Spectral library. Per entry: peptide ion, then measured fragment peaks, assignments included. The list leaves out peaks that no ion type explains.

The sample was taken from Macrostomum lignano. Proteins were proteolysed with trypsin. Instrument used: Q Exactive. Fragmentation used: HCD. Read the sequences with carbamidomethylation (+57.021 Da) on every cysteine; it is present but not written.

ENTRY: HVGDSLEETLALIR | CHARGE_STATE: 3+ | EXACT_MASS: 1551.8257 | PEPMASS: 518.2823
m/z (Th)	RelativeIntensity	label
102.055	22	immonium E
110.072	19	immonium H
158.092	3	y1-NH3
175.119	32	y1
209.141	16	a2
237.135	16	b2
271.176	10	y2-NH3
286.175	4	internal TLA
288.203	100	y2
401.288	13	y3
409.182	7	b4
472.324	35	y4
478.203	6	b5-H2O
496.215	13	b5
585.410	14	y5
591.285	4	b6-H2O
609.297	10	b6
686.452	9	y6
738.339	6	b7
815.496	3	y7
926.525	3	y8-H2O
ID confidence: 99%

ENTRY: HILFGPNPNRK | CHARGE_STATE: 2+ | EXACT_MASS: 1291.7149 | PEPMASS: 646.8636
m/z (Th)	RelativeIntensity	label
110.072	71	immonium H
120.081	8	immonium F
129.102	30	y1-H2O
130.086	2	y1-NH3
147.112	3	y1
223.156	100	a2
251.150	46	b2
346.224	31	b3-H2O
364.234	8	b3
465.251	3	y8 2+
497.281	3	y4-NH3
514.310	2	y4
725.405	5	y6
782.427	9	y7
912.464	2	y8-NH3
929.496	13	y8
1042.580	32	y9
1155.663	5	y10
ID confidence: 99%

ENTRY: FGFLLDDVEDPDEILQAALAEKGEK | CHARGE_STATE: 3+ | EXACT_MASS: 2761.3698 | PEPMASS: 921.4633
m/z (Th)	RelativeIntensity	label
101.071	2	immonium Q
102.055	2	immonium E
120.081	100	immonium F
129.103	7	y1-H2O
130.086	2	y1-NH3
147.113	3	y1
177.103	7	a2
185.092	2	internal DP-CO
185.128	1	internal AL
187.108	5	internal DV-CO
199.181	6	internal LL-CO
200.103	2	internal QA
201.124	2	internal LD-CO
205.098	14	b2
213.088	8	internal DP
215.103	2	internal DV
227.175	3	internal LL
229.119	5	internal LD
231.062	3	internal DD
233.165	9	internal FL-CO
242.150	4	internal LQ
243.134	1	internal EI
245.077	2	internal ED
256.165	1	internal AAL
258.144	2	y2-H2O
261.160	6	internal FL
271.140	1	internal QAA
276.155	1	y2
313.186	2	internal LQA
315.165	1	y3-H2O
318.181	11	internal GFL
324.170	2	a3
328.113	3	internal DPD
330.129	5	internal DDV
333.177	10	y3
342.130	16	internal EDP
342.201	2	internal LLD
344.145	13	internal LDD
352.166	35	b3
384.223	1	internal LQAA
431.266	3	internal GFLL
437.255	10	a4
443.213	2	internal LDDV
455.214	7	internal PDEI
457.157	4	internal EDPD
457.228	2	internal LLDD
459.172	4	internal DDVE
461.272	8	y4
465.250	7	b4
550.338	4	a5
568.297	2	internal PDEIL
578.333	2	b5
590.315	6	y5
661.353	10	y6
693.359	2	b6
696.353	2	internal PDEILQ
700.391	1	y13 2+
774.436	7	y7
806.434	12	y15 2+
845.473	8	y8
863.946	3	y16 2+
916.511	11	y9
928.464	2	y17 2+
977.996	1	y18 2+
1026.557	1	y10-H2O
1027.545	4	y10-NH3
1044.571	7	y10
1093.023	2	y20 2+
1151.516	2	b10
1157.654	8	y11
1270.737	2	y12
1611.859	2	y15
ID confidence: 99%

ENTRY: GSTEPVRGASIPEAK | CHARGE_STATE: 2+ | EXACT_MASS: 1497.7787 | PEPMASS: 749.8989
m/z (Th)	RelativeIntensity	label
102.056	4	immonium E
129.102	50	y1-H2O
130.086	24	y1-NH3
145.061	3	b2
147.113	39	y1
199.108	13	internal EP-CO
200.140	16	y2-H2O
201.123	5	y2-NH3
213.087	3	internal TE-H2O
216.098	2	internal GAS
218.150	100	y2
227.103	34	internal EP
228.097	12	b3-H2O
231.098	4	internal TE
298.140	27	internal PEA
329.181	6	y3-H2O
347.192	4	y3
357.140	4	b4-H2O
375.151	3	b4
426.234	7	y4-H2O
444.245	93	y4
554.314	3	y11-NH3 2+
557.331	3	y5
562.826	10	y11 2+
627.349	2	y12 2+
677.871	2	y13 2+
727.373	5	b7
740.894	6	precursor-H2O 2+
772.421	3	y8
855.435	3	b9
924.453	5	b10-H2O
942.465	19	b10
1027.554	59	a11
1037.538	4	b11-H2O
1055.549	71	b11
1124.644	9	y11
1253.650	12	a13
1281.644	34	b13
1324.682	5	a14
1352.681	12	b14
ID confidence: 99%

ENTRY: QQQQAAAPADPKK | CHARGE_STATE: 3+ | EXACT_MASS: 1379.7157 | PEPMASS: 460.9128
m/z (Th)	RelativeIntensity	label
101.072	16	a1
115.087	10	internal AA-CO
129.102	86	y1-H2O
130.087	12	y1-NH3
141.102	11	internal AP-CO
143.082	8	internal AA
147.113	17	y1
169.097	10	internal AP
200.103	4	internal QA
213.088	3	internal DP
226.155	59	internal PK
239.114	7	b2-H2O
240.098	17	b2-NH3
257.125	40	b2
257.197	3	y2-H2O
271.140	4	internal QAA
275.209	9	y2
284.124	35	internal PAD
319.188	3	y6-H2O 2+
328.162	8	internal QQA
328.192	40	y6 2+
341.182	5	internal DPK
354.250	9	y3-H2O
355.161	4	internal APAD
367.172	7	b3-H2O
368.156	16	b3-NH3
372.261	100	y3
385.183	11	b3
487.287	7	y4
495.231	13	b4-H2O
496.214	13	b4-NH3
509.272	5	internal PADPK
513.242	34	b4
558.325	14	y5
566.268	14	b5-H2O
567.251	19	b5-NH3
584.278	21	b5
637.307	11	b6-H2O
655.315	8	b6
655.377	65	y6
726.415	11	y7
797.449	7	y8
ID confidence: 99%

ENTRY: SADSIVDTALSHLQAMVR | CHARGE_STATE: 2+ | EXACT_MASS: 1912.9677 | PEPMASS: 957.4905
m/z (Th)	RelativeIntensity	label
101.072	11	immonium Q
104.053	9	immonium M
110.072	17	immonium H
131.082	29	a2
155.081	5	internal TA-H2O
159.077	56	b2
173.092	10	internal TA
173.129	19	internal SI-CO
175.072	6	internal DS-CO
175.119	40	y1
187.072	8	internal AD
200.103	12	internal QA
201.124	24	internal SI
203.067	29	internal DS
203.085	5	internal AM
223.155	6	internal HL-CO
242.150	7	internal LQ
251.151	10	internal HL
256.093	10	b3-H2O
274.104	53	b3
274.188	11	y2
288.118	5	internal DTA
298.140	24	internal DSI-H2O
313.187	9	internal LQA
316.150	17	internal DSI
331.143	8	internal QAM
333.139	6	a4
343.125	100	b4-H2O
361.136	93	b4
387.187	6	internal ADSI
405.229	14	y3
415.219	7	internal DSIV
446.225	41	a5
456.209	66	b5-H2O
474.220	29	b5
476.265	24	y4
527.794	5	y9 2+
555.278	9	b6-H2O
563.314	7	y10 2+
573.289	10	b6
604.324	34	y5
613.838	15	y11 2+
671.353	12	y12 2+
688.312	5	b7
717.409	36	y6
720.887	20	y13 2+
820.944	8	y15 2+
837.443	6	y7-NH3
842.386	6	b9-H2O
854.468	46	y7
941.500	87	y8
1054.584	61	y9
1125.620	44	y10
1208.651	5	y11-H2O
1226.669	47	y11
1323.683	5	y12-H2O
1324.671	5	y12-NH3
1341.696	69	y12
1422.743	6	y13-H2O
1440.763	62	y13
ID confidence: 99%